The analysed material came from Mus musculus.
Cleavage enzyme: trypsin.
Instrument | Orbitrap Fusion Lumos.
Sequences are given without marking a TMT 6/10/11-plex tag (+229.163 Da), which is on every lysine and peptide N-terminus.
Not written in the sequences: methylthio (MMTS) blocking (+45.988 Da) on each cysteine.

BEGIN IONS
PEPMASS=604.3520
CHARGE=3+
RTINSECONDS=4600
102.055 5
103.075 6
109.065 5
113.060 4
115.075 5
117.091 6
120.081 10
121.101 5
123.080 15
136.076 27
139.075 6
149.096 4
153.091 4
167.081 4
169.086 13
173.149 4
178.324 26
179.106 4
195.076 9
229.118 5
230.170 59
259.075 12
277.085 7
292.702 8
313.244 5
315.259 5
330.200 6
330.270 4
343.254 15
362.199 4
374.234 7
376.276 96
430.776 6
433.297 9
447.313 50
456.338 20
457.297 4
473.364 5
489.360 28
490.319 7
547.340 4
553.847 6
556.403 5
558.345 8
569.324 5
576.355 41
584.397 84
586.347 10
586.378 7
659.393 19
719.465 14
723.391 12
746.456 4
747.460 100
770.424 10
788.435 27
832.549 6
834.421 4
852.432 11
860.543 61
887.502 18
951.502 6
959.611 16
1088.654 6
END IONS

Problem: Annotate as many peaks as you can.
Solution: y1 at 376.276, y2 at 447.313, y3 at 576.355, y4 at 723.391, y4^2 at 362.199, y5 at 852.432, y6 at 951.502, b1 at 343.254, b2 at 456.338, b3 at 584.397, b4 at 747.460, b5 at 860.543, b6 at 959.611, b7 at 1088.654, y3-18 at 558.345, y4-64 at 659.393, y4-64^2 at 330.200, y5-64 at 788.435, y5-18 at 834.421, y6-64 at 887.502, a1 at 315.259, a3 at 556.403, a4 at 719.465, a5 at 832.549, int. VE at 229.118, int. EM[+15.9949]-18 at 259.075, int. EM[+15.9949] at 277.085, imm(E) at 102.055, imm(Y) at 136.076, intact tag at 230.170

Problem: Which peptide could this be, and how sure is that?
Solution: IIQYIVEM[+15.9949]Q[+0.9840]AK (confidence 99%)